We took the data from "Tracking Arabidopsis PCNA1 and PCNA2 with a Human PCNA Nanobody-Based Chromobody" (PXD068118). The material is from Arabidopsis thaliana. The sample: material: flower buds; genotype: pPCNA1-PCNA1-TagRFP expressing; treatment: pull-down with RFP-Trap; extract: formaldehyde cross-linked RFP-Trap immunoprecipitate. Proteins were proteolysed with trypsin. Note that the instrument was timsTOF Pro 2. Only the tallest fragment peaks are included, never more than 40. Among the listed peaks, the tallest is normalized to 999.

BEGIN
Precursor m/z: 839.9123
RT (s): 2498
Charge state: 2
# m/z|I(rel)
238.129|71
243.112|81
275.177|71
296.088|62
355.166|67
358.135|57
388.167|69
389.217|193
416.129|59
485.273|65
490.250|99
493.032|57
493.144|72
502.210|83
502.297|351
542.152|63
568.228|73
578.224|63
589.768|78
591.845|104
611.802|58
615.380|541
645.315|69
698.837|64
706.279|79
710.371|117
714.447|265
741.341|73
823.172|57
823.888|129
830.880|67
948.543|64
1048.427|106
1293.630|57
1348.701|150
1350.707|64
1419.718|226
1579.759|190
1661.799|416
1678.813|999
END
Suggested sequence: VC[+57.0215]AGNDNSFVILNQK
Reliability: near certain, 99%
Mods: carbamidomethylation on C2
Formula: C71H115N21O24S
Precursor error: -2.6 ppm
Share of listed intensity explained: 44%
Bond coverage: 10 of 14
Fragment ions: {"243.11": "int NQ", "358.14": "int AGND", "388.17": "b4", "389.22": "y3", "485.27": "y4-NH3", "502.21": "b5", "502.30": "y4", "615.38": "y5", "710.37": "y13(2+)", "714.45": "y6", "948.54": "y8", "1348.70": "y12", "1419.72": "y13", "1579.76": "y14"}